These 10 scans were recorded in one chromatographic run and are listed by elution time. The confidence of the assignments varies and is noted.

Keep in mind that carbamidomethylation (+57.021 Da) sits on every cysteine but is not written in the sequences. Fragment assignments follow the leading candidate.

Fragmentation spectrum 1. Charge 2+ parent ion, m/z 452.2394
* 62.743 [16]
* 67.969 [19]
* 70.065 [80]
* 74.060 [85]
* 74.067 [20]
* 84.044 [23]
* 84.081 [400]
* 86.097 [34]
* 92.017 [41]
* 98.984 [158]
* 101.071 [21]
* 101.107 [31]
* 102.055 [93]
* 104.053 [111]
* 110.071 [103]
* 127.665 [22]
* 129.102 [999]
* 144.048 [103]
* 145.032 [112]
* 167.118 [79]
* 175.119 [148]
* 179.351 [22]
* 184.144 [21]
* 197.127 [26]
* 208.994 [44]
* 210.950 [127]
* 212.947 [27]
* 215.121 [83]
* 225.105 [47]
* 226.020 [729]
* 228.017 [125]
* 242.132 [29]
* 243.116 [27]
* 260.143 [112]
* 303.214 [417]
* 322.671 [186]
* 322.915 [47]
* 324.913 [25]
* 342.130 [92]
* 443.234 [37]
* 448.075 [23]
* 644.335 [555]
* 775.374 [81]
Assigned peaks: y1 = 175.119 | y2 = 303.214 | y5 = 644.335 | y5++ = 322.671 | y6 = 775.374 | b2 = 260.143 | b2-H2O = 242.132 | b2-NH3 = 243.116 | a1 = 101.107 | parent-H2O++ = 443.234 | int. PED = 342.130 | imm. P = 70.065 | imm. E-H2O = 84.044 | imm. K-NH3 = 84.081 | imm. E = 102.055 | imm. M = 104.053
First choice: KMPEDKR
Posterior probability: 0.55
Lower-ranked matches: -

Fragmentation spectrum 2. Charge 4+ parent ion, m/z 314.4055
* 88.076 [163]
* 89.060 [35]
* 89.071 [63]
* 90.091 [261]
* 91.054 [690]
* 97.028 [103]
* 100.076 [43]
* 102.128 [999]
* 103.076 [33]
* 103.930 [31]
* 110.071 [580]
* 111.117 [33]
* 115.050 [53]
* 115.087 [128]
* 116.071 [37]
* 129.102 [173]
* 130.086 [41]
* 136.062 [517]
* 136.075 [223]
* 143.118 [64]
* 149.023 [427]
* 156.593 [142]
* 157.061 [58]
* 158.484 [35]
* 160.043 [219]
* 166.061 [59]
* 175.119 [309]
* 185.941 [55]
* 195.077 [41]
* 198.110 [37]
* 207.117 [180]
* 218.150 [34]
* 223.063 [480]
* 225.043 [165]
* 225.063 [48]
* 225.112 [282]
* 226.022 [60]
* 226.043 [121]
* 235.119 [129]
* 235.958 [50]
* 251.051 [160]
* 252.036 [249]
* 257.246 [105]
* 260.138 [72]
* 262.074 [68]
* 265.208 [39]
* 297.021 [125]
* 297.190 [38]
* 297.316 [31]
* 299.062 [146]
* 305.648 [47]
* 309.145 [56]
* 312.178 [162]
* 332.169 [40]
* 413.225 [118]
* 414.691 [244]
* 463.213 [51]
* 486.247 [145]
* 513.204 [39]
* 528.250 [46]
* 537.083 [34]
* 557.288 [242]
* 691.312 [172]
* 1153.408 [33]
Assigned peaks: y1 = 175.119 | y2 = 312.178 | y2++ = 156.593 | y3 = 413.225 | y3++ = 207.117 | y4 = 528.250 | y5 = 691.312 | y6++ = 414.691 | y7++ = 463.213 | y7+++ = 309.145 | y3-H2O++ = 198.110 | imm. H = 110.071 | imm. Y = 136.075
First choice: KSNPHYDTHR
Posterior probability: 0.95
Lower-ranked matches: -
Precursor mass error: +2.2 ppm
Bond coverage: 7 of 9

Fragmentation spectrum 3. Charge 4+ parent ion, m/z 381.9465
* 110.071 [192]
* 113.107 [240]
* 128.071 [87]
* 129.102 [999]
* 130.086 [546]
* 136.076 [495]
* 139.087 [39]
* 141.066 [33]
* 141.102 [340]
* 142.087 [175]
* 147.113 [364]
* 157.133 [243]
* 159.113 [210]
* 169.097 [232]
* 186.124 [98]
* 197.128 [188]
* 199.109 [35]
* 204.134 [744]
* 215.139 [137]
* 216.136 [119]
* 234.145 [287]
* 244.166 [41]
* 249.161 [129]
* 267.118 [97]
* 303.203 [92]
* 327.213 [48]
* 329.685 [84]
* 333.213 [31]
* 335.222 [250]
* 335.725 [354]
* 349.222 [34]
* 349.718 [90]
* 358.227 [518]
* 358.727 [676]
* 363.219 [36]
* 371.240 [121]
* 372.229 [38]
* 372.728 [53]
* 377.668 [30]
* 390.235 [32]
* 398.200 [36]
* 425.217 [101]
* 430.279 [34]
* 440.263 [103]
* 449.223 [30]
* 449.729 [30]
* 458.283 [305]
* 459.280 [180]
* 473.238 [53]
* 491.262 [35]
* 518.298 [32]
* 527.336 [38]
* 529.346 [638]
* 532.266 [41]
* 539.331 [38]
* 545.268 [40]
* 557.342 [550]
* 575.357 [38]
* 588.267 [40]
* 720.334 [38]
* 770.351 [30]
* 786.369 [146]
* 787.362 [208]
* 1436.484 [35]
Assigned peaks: none made
First choice: not identified

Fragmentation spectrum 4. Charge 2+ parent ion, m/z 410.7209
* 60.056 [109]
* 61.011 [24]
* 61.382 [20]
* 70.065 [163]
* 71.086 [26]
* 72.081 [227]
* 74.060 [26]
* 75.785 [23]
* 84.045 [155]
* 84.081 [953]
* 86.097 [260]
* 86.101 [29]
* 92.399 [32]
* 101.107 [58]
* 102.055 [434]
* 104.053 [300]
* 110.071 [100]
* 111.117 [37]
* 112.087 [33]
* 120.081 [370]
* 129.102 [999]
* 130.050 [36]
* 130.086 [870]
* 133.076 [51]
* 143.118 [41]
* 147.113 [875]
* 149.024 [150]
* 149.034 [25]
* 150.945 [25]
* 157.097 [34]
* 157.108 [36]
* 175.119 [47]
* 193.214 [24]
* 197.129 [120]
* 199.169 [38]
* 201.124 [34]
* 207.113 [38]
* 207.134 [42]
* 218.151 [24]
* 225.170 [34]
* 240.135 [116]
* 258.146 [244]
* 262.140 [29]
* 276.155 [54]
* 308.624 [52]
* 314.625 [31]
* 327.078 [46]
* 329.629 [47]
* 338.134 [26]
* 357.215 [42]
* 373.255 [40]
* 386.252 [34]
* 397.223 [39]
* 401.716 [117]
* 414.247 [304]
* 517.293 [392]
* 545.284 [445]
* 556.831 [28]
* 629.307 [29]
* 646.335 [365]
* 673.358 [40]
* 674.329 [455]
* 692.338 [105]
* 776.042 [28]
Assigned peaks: none made
First choice: no peptide assigned

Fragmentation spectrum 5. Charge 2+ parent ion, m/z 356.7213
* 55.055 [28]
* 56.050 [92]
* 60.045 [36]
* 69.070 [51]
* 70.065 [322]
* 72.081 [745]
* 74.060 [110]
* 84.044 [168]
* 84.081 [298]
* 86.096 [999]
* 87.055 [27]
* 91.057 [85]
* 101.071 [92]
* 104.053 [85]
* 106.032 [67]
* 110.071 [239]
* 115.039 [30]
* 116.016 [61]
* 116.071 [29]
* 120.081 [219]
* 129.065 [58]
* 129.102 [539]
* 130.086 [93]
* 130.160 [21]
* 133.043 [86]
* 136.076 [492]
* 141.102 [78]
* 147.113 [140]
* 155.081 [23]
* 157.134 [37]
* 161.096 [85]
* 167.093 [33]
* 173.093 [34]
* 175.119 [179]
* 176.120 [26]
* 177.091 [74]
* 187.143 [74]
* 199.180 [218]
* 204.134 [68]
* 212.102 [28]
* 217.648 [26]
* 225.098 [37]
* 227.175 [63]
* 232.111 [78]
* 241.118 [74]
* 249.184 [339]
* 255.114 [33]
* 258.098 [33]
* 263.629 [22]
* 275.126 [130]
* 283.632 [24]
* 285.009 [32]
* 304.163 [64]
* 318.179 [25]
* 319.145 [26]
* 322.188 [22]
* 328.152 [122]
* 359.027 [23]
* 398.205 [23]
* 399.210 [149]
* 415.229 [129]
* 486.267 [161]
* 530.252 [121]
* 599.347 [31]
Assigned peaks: y1 = 147.113 | y2 = 204.134 | y3 = 318.179 | y4 = 415.229 | y5 = 486.267 | y6 = 599.347 | b2 = 227.175 | y1-H2O = 129.102 | y1-NH3 = 130.086 | y4-NH3 = 398.205 | a2 = 199.180 | imm. P = 70.065 | imm. K-NH3 = 84.081 | imm. L/I = 86.096 | imm. N = 87.055
First choice: IIAPNGK
Posterior probability: 0.95
Lower-ranked matches: -
Precursor mass error: +0.2 ppm
Bond coverage: 6 of 6

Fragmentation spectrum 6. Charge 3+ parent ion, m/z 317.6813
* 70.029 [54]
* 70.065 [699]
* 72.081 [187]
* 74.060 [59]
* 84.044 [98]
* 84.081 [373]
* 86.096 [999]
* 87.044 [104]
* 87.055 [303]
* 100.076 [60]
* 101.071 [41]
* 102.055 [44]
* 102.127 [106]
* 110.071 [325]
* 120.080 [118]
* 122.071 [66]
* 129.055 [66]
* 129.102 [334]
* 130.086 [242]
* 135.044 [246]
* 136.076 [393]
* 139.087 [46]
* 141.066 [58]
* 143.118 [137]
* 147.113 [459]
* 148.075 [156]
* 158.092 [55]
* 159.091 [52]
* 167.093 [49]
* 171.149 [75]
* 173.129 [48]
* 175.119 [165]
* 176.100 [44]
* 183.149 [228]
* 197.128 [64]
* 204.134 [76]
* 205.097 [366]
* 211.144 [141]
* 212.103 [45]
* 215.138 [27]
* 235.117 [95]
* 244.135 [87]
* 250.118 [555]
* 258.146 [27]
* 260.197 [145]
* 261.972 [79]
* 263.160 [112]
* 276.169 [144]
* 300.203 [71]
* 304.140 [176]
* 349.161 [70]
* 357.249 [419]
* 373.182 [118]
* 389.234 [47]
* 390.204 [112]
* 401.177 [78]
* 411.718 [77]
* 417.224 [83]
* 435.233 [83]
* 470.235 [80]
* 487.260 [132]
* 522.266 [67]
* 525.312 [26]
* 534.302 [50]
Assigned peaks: none made
First choice: no peptide assigned

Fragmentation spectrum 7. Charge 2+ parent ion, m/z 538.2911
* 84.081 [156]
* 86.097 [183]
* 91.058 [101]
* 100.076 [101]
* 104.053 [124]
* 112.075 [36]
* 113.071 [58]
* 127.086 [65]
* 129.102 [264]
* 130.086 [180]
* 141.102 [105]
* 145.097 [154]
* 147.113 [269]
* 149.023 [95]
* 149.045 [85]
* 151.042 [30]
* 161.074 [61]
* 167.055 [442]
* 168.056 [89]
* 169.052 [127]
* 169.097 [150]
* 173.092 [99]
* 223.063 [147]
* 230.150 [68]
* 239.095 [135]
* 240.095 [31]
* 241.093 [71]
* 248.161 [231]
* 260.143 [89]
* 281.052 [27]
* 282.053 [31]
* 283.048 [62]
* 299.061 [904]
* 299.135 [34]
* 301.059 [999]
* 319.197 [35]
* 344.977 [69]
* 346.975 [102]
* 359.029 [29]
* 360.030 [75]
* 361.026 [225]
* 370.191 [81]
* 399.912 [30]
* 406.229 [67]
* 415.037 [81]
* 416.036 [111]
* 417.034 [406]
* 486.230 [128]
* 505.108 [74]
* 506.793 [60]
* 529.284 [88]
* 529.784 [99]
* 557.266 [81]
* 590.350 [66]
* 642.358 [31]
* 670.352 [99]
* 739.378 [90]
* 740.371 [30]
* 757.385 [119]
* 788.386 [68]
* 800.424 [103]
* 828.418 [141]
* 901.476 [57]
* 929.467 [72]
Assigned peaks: none made
First choice: unassigned

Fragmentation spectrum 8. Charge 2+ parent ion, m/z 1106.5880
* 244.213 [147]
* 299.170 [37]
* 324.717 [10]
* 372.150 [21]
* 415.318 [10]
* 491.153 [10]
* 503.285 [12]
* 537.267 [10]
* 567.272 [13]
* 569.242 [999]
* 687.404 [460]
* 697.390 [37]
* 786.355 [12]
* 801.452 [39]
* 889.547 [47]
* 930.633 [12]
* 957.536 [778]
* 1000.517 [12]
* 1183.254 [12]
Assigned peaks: none made
First choice: no confident match

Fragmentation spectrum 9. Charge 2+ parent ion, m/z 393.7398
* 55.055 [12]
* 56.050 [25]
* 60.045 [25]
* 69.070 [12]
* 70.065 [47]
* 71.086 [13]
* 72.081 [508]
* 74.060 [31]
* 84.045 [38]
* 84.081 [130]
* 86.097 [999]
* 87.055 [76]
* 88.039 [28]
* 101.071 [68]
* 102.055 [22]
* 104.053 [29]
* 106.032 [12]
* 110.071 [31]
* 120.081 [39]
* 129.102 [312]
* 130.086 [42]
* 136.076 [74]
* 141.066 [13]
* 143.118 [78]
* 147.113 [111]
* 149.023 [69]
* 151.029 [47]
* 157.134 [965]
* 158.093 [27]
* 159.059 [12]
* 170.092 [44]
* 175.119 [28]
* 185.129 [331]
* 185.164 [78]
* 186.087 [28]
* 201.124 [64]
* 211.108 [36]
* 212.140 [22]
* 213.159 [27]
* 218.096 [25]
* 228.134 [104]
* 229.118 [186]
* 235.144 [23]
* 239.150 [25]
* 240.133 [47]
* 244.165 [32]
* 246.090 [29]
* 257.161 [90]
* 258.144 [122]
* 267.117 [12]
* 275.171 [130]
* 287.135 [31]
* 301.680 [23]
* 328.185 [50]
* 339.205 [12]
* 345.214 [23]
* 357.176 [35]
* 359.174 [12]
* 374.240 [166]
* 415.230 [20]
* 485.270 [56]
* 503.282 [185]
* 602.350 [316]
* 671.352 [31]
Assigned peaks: y1 = 147.113 | y2 = 275.171 | y3 = 374.240 | y4 = 503.282 | y5 = 602.350 | y5++ = 301.680 | b2 = 185.129 | y1-H2O = 129.102 | y1-NH3 = 130.086 | y2-H2O = 257.161 | y2-NH3 = 258.144 | y4-H2O = 485.270 | a2 = 157.134 | int. LV-CO = 185.164 | int. VE-CO = 201.124 | int. VE-H2O = 211.108 | int. LV = 213.159 | int. VQ = 228.134 | int. VE = 229.118 | int. VEV = 328.185 | int. EVQ = 357.176 | imm. V = 72.081 | imm. E-H2O = 84.045 | imm. K-NH3 = 84.081 | imm. L/I = 86.097 | imm. Q = 101.071 | imm. E = 102.055
First choice: ALVEVQK
Posterior probability: 0.85
Lower-ranked matches: -
Precursor mass error: +0.4 ppm
Bond coverage: 5 of 6

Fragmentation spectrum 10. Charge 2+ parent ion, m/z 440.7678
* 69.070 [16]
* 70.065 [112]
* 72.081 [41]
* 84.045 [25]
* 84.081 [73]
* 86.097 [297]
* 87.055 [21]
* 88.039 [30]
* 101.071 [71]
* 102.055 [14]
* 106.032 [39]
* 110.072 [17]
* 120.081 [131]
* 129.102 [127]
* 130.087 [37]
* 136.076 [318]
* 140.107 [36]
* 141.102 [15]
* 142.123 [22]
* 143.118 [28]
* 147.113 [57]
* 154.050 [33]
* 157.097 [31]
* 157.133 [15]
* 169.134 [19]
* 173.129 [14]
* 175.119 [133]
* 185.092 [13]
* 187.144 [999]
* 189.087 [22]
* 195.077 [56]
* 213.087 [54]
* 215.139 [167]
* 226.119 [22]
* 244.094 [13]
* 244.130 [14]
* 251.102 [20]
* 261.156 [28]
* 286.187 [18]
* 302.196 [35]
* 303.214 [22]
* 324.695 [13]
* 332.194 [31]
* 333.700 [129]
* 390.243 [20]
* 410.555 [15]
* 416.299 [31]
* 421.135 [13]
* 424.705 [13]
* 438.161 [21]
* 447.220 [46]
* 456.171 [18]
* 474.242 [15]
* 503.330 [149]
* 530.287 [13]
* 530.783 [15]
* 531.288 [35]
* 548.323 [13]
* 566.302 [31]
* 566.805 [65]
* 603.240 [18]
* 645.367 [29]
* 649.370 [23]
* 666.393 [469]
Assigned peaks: y1 = 175.119 | y2 = 303.214 | y3 = 416.299 | y4 = 503.330 | y5 = 666.393 | y5++ = 333.700 | y6++ = 390.243 | b2 = 215.139 | y2-NH3 = 286.187 | y5-NH3 = 649.370 | y5-H2O++ = 324.695 | b4-H2O = 447.220 | a2 = 187.144 | int. YS = 251.102 | imm. K-NH3 = 84.081 | imm. L/I = 86.097 | imm. Y = 136.076
First choice: TIYSIKR
Posterior probability: 0.95
Lower-ranked matches: -
Precursor mass error: +3.7 ppm
Bond coverage: 6 of 6

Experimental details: Conditions of this sample: organism: Helicobacter pylori. The proteins were cleaved with trypsin.